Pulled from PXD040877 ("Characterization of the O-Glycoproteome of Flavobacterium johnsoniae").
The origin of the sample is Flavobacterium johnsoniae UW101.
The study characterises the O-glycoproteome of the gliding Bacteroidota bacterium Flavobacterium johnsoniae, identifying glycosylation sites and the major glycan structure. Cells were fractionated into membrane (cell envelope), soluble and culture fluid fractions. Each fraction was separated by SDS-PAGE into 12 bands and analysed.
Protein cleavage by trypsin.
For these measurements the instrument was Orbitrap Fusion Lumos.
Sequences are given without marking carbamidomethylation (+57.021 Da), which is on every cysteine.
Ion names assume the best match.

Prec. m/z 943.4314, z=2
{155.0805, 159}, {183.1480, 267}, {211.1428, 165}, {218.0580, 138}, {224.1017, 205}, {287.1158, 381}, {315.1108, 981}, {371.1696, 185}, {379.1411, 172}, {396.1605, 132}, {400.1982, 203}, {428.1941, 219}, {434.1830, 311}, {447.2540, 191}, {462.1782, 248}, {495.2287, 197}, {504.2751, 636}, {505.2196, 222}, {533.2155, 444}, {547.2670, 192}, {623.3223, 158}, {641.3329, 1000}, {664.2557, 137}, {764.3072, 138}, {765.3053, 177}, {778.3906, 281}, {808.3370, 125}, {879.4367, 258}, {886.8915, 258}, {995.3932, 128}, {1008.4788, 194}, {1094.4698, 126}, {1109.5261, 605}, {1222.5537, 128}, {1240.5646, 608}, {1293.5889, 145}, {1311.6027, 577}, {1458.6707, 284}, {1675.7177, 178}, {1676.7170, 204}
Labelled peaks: 641.33 -> y6 | 315.11 -> int. PGC | 504.28 -> y5 | 1240.56 -> y11 | 1109.53 -> y10 | 1311.60 -> y12 | 533.22 -> int. PGCFA | 1458.67 -> y13 | 778.39 -> y7 | 183.15 -> a2 | 879.44 -> y8 | 886.89 -> y16²⁺ | 462.18 -> int. PGCF | 428.19 -> b4 | 1676.72 -> y15 M+1 | 400.20 -> a4 | 1008.48 -> y9 | 447.25 -> y4 | 1675.72 -> y15 | 379.14 -> int. CFA | 211.14 -> b2 | 155.08 -> int. PG | 623.32 -> y6-H2O | 1293.59 -> y12-H2O | 218.06 -> int. GC | 664.26 -> int. PGCFAM | 396.16 -> int. HGSN | 1222.55 -> y11-H2O
Match: LPGCFAMTETHHGSNVK [confident, 99%]
Molecular formula: C80H124N24O25S2 | Mass error: -6.8 ppm | Bond coverage: 12 of 16 | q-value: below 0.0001 | Protein's organism: Flavobacterium johnsoniae